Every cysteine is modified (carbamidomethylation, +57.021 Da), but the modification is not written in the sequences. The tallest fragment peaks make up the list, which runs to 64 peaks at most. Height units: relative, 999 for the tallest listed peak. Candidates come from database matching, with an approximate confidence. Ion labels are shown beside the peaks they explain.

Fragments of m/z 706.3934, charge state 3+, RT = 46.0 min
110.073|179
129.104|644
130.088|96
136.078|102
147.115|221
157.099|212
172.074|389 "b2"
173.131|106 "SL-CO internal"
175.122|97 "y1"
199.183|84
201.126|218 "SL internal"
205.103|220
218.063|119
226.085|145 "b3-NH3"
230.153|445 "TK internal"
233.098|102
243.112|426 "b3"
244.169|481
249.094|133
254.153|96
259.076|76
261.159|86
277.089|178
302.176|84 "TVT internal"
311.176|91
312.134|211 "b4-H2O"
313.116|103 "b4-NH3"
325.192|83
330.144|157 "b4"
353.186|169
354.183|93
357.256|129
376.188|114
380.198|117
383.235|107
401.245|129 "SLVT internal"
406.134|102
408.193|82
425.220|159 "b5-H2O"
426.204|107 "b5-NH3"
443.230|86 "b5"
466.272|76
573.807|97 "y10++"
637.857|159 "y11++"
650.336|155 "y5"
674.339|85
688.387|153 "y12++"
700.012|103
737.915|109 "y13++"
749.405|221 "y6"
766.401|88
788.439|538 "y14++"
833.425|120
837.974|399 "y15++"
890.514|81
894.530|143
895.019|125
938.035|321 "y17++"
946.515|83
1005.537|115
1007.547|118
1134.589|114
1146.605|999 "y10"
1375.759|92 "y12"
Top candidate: NGASLVTVTKPNSVVAEQFR
Estimated confidence: firm, 99%
Modified residues: none; Calculated monoisotopic mass: 2116.1277 Da; Error: +14.5 ppm; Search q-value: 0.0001; Species: Carnobacterium maltaromaticum; Precursor neutral mass: 2116.158 Da
Probable co-eluting peptide: M[+15.9949]EEDGTFEVLPK (2+), giving y1 147.115, y2 244.169, b2 277.089, y3 357.256, b3 406.134, y8 890.514, y9 1005.537, y10 1134.589

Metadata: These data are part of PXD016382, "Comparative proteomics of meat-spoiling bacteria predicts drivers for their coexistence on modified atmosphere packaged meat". Sample conditions: material: bacterial cells; medium: meat simulation medium; time: exponential growth phase. For digestion, trypsin was used. Instrument: Q Exactive HF-X; fragmentation: HCD.